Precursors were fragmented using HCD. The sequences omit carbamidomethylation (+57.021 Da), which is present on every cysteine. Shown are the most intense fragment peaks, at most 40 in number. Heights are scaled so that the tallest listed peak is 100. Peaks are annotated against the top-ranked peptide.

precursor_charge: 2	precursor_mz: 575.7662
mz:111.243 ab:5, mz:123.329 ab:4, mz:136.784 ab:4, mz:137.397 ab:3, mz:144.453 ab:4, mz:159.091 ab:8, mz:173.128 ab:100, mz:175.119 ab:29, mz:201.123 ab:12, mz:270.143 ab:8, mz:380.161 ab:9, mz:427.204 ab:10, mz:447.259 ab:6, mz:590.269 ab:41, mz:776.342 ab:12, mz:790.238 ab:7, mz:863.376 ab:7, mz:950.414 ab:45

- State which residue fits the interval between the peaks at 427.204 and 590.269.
  The gap is 163.065, which matches tyrosine (Y), residue mass 163.063.

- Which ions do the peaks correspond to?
  175.119 y1 +R; 427.204 y3 +HD; 590.269 y4 +Y; 776.342 y5 +W; 863.376 y6 +S; 950.414 y7 +S; 201.123 b2 +SL; 380.161 y5-NH3(2+); 270.143 b3-H2O; 173.128 a2; 159.091 immonium W

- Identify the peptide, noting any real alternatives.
  SLSSWYHDR
P(correct): 99%

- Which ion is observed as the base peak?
  Ion a2 is the peak at m/z 173.128: the first 2 residues (SL), charge 1+, minus CO.

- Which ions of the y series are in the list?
  y1, y3, y4, y5, y6 and y7.

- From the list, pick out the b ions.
  b2.

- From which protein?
  Tumor necrosis factor ligand superfamily member 11 (TNFSF11, O14788), residues 183 to 191.